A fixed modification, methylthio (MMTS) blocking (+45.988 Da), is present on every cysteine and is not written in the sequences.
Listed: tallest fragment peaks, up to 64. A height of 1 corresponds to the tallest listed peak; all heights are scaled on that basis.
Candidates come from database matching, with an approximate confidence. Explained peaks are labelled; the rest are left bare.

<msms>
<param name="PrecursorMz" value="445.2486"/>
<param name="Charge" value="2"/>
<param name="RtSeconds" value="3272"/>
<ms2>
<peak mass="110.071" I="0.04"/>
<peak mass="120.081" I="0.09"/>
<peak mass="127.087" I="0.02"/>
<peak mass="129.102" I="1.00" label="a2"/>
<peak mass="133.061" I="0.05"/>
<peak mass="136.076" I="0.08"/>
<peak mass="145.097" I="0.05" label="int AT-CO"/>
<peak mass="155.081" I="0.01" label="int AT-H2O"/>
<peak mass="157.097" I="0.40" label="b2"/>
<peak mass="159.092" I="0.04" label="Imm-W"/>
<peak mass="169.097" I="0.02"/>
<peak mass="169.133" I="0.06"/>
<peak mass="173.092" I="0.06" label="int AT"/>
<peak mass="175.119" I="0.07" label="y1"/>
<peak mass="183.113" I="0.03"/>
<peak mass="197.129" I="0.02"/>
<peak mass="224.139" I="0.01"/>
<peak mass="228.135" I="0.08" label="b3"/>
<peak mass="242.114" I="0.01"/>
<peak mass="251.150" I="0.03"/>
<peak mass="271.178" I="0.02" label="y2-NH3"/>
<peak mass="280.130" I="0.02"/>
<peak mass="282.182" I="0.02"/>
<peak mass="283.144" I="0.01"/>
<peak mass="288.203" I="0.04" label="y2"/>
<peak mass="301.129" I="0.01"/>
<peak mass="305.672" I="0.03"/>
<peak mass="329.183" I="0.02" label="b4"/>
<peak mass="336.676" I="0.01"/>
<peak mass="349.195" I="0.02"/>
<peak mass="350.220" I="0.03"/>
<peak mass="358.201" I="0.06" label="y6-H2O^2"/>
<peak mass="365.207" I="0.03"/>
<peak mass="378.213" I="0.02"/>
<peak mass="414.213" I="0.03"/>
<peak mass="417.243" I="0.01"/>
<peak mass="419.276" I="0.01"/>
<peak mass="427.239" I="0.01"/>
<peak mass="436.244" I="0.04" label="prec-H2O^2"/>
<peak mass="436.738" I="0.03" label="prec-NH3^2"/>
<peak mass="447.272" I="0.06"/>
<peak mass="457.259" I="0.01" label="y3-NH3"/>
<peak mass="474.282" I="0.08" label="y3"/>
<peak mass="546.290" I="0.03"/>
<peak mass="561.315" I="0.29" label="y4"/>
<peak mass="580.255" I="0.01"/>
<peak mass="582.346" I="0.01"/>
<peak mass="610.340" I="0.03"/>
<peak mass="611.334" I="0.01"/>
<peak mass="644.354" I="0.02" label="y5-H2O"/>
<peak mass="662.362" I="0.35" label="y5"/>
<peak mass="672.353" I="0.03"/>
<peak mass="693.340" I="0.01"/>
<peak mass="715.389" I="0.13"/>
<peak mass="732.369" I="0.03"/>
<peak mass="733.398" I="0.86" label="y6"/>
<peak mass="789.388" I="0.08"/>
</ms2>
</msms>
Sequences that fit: {"GVATSWLR": 0.99}
Modified residues: none
Formula: C40H64N12O11
Mass error: +1.0 ppm
Cleavages seen: 6 of 7
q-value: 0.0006
Organism: Rattus norvegicus
Measured neutral mass: 888.483 Da
Order not fixed by the main ion series: G1-V2

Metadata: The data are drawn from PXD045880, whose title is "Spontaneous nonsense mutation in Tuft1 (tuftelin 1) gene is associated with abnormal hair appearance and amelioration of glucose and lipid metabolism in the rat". In terms of species, the sample is from Rattus norvegicus. Sample conditions: strain: BXH6 recombinant inbred; material: liver; genotype: wild type. The digesting enzyme was trypsin. Run on Orbitrap Exploris 480, fragmented with HCD.